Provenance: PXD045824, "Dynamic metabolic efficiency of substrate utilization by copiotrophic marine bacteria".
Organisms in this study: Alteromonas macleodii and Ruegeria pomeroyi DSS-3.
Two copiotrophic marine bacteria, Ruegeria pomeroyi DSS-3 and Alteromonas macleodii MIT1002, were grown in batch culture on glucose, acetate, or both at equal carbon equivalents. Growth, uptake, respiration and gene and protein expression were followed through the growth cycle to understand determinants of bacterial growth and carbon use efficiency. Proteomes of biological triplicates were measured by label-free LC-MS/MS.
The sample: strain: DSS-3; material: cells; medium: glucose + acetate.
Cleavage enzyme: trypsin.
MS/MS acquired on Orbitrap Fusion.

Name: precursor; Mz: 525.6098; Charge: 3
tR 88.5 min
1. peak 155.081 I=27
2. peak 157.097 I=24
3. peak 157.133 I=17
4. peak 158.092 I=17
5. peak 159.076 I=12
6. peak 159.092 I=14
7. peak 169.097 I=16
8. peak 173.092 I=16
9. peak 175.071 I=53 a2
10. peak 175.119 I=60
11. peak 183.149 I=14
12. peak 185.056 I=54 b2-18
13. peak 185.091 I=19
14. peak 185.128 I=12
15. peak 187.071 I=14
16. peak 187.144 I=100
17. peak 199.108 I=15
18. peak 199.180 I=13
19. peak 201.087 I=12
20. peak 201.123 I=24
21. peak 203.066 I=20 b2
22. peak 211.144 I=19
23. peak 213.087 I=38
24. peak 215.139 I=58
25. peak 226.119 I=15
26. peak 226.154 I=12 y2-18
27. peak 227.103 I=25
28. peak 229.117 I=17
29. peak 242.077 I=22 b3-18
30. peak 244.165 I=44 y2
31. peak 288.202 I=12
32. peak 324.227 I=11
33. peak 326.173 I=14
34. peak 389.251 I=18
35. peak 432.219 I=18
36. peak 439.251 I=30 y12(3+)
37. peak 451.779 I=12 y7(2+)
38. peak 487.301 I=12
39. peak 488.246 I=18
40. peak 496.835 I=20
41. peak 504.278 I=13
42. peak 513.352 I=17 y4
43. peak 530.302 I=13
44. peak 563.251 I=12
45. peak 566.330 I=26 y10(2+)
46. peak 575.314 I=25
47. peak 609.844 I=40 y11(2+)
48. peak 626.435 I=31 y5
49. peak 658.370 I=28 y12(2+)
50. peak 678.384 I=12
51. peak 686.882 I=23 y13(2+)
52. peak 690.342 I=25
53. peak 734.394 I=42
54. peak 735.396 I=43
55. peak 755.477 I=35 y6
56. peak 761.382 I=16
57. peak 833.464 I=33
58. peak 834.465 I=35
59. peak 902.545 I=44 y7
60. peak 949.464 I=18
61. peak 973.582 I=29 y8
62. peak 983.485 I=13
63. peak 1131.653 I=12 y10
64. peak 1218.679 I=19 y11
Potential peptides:
1) DSGPSGTAFEIRLPK: almost certain, 99%
Mods: none
Bond coverage: 10 of 14
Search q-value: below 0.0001
Protein's organism: Ruegeria pomeroyi
Neutral mass: 1573.808 Da